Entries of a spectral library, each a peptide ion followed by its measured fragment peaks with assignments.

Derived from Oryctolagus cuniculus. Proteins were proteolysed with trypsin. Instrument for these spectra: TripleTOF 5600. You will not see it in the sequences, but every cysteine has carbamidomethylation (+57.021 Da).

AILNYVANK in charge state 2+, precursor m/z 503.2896
120.0825	0.05
129.1044	0.21
130.0877	0.07 y1-NH3
136.0759	0.14 imm Y
147.0632	0.06
147.1144	0.11 y1
149.0452	0.07
157.1348	0.70 a2
183.1142	0.08
185.1286	0.26 b2
199.1338	0.66
199.1791	0.07
209.0915	0.09
211.1136	0.06
221.0837	0.06
226.1189	0.14
228.1344	0.71 internal-LN
233.0919	0.05
235.1399	0.10
244.1308	0.12 y2-NH3
250.1198	0.33
261.1558	0.28 y2
263.1447	0.11
265.0223	0.05
278.1101	0.32
281.0523	0.54
285.1558	0.05 internal-VAN
297.1521	0.07
298.2173	0.06 b3
299.0601	0.08
314.1816	0.05 y3-H2O
315.1654	0.11 y3-NH3
318.2272	0.58
326.9682	0.18
332.1926	0.56 y3
334.1732	0.07 internal-YVA
341.0212	0.10
346.1763	0.11 y6-NH3++
360.1523	0.09
367.2156	0.05
373.1886	0.03
377.1843	0.26 internal-NYV
391.1964	0.36 internal-LNY
415.0442	0.14
431.2590	0.40 y4
441.2277	0.03
445.2413	0.15
448.2188	0.07 internal-NYVA
462.2260	0.05
462.2756	0.04
473.2448	0.05
490.2594	0.04
516.2797	0.04
561.3204	0.05
565.2794	0.04
575.3121	0.04 b5
577.3099	0.04
594.3223	0.36 y5
682.3752	0.04
691.3438	0.08 y6-NH3
708.3658	0.63 y6
719.3261	0.04
804.4109	0.08
821.4489	1.00 y7
Confidence in the match: very high

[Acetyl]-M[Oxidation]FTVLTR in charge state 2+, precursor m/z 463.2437
103.0540	0.03
116.0703	0.02
120.0798	0.26 imm F
129.1043	0.03
147.0663	0.03
148.0431	0.04
158.0923	0.03 y1-NH3
162.0589	0.05 a1
173.1286	0.04 internal-TV-CO
175.1202	0.11 y1
176.1090	0.04
186.0921	0.03
187.1478	0.06
190.0532	0.37 b1
201.1241	0.07 internal-TV
215.1329	0.04
221.1285	0.10
231.1149	0.09
245.1295	0.10
249.1259	0.08
258.1563	0.02 y2-H2O
259.1419	0.15 y2-NH3
276.1658	0.05 y2
302.1855	0.04
310.1903	0.02
314.2065	0.03 internal-TVL
315.2040	0.03
325.9879	0.04
327.2151	0.05
330.1793	0.11
341.0241	0.08
342.0215	0.22
343.2369	0.04
346.1797	0.04
348.1865	0.04
354.2100	0.04
356.1600	0.02
360.0323	0.04
371.2350	0.04 y3-H2O
372.2230	0.11 y3-NH3
374.1768	0.03
389.2518	0.21 y3
395.1925	0.04
411.7190	0.03
420.1577	0.06 b3-H2O
422.2411	0.03
427.2303	0.03
430.0899	0.06
431.2441	0.05 precursor-CH4SO++
471.2943	0.03 y4-NH3
488.3201	0.29 y4
490.2829	0.04
492.2165	0.02
509.2290	0.02
571.3619	0.04 y5-H2O
589.3659	0.45 y5
599.3516	0.05
609.3467	0.02
637.3449	0.03
692.4252	0.05
718.4276	0.12 y6-H2O
728.4046	0.02
736.4338	1.00 y6
746.4187	0.09
Confidence in the match: very high